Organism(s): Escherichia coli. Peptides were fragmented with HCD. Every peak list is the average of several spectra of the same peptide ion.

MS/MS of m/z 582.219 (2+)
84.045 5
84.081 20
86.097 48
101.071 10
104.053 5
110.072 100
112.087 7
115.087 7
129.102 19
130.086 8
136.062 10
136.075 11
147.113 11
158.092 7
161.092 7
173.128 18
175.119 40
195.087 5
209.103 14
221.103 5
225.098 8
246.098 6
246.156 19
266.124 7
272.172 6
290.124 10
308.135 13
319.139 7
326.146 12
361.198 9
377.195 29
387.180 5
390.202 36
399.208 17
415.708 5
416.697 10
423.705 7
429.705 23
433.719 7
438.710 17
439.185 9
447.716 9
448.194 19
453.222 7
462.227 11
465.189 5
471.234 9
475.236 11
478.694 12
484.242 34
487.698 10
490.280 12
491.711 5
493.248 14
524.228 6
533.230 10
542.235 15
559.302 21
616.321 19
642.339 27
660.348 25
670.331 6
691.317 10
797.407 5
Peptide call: TSH(ph)TS(ph)IMAR
Match probability: 0.80
Also possible: TSH(ph)T(ph)SIMAR (confidence 0.15)
The fragments leave the site open.
Source protein: Phosphoenolpyruvate-protein phosphotransferase (ptsI, P08839) | Position in protein: 187-195 | Species: Escherichia coli
Fragment matches for the leading candidate: 110.072 = imm H; 86.097 = imm L/I; 175.119 = y1; 377.195 = y3; 660.348 = y6-H3PO4; 559.302 = y5-H3PO4; 246.156 = y2; 490.280 = y4; 533.230 = precursor-H3PO4^2; 439.185 = y7-H3PO4^2; 112.087 = imm R-NH3; 161.092 = a2; 158.092 = y1-NH3; 104.053 = imm M